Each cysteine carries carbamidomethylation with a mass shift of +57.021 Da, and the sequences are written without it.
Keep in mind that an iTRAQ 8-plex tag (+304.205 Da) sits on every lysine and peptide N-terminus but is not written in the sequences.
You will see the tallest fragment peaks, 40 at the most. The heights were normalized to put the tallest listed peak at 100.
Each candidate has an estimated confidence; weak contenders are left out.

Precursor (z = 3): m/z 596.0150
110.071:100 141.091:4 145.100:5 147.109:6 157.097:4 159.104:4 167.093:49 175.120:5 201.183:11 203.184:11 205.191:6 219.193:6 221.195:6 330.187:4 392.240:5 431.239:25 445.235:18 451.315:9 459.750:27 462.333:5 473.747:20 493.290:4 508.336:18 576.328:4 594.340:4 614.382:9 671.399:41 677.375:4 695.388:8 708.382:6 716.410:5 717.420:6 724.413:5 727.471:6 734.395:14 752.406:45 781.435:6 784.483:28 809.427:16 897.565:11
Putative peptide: none found

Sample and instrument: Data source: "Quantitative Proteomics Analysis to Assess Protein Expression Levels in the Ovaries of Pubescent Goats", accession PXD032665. Source species: Capra hircus. Recorded for this sample: strain: Anhui white goat; material: ovary; itraq mix: prepubertal and pubertal ovaries. Proteolysis was carried out with trypsin. The instrument used was Q Exactive HF.